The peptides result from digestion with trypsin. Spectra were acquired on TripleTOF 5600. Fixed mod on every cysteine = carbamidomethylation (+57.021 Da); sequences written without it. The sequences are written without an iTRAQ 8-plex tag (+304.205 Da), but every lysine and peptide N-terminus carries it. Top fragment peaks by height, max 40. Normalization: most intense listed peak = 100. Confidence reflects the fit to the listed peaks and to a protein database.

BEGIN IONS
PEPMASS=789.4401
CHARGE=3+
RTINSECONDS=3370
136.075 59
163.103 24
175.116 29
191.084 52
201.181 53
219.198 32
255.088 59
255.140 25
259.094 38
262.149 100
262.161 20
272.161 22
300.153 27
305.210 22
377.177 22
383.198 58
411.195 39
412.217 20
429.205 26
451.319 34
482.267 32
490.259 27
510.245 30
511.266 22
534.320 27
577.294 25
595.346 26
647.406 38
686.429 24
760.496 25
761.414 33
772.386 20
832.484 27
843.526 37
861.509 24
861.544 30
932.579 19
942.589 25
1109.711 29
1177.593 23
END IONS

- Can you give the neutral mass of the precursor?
  2365.298 Da = 3 × (m/z − 1.00728).

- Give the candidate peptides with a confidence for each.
  ASALLTVQTLSSELASLN(deam)SR (confidence 99%)

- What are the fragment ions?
  y2 262.149, b4 647.406, b6-H2O 843.526, y7 761.414, b6 861.544, y1 175.116, y4 490.259, b3 534.320, y5 577.294, b5 760.496, b7-H2O 942.589, y11 1177.593, whole tag 305.210, y3 377.177, internal SAL 272.161

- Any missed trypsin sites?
  Missed sites: 0.

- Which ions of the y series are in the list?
  y1, y2, y3, y4, y5, y7 and y11.